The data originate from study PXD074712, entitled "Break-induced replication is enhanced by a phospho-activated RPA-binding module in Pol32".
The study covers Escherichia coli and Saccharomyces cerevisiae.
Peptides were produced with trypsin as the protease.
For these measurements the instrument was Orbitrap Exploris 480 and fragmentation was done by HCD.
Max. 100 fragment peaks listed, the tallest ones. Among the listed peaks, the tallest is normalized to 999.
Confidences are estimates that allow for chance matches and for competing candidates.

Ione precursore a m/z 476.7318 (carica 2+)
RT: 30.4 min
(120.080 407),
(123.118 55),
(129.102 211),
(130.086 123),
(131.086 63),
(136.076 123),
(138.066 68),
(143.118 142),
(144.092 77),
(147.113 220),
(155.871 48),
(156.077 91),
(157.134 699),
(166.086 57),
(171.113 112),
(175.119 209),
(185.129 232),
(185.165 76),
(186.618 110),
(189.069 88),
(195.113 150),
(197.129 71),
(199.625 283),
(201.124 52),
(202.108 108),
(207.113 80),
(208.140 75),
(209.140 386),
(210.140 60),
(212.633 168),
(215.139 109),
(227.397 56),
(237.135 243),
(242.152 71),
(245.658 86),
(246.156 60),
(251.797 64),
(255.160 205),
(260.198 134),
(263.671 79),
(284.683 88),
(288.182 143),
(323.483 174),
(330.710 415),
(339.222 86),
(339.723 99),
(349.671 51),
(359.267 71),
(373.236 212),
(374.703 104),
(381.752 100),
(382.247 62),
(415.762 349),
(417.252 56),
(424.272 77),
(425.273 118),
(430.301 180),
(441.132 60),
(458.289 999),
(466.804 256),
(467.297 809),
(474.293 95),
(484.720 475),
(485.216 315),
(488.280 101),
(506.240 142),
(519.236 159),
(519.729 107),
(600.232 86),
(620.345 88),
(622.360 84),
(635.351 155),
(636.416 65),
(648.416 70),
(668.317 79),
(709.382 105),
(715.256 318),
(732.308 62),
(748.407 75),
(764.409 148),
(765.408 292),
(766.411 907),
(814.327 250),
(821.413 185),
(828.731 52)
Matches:
  MGEFAELR (0.90)
Elemental formula: C41H65N11O13S
Monoisotopic mass: 951.4484 Da
Explained intensity: 9%
Backbone bonds with an ion: 6 of 7
From protein: DNA mismatch repair protein MutS (mutS, Q9S6P8)
Protein positions: 397-404
Organism: Escherichia coli
Residues the ladder does not order: E6-L7
Interpreted peaks: 120.080 = immonium F | 175.119 = y1 | 189.069 = b2 | 417.252 = y3 | 488.280 = y4 | 635.351 = y5 | 764.409 = y6 | 821.413 = y7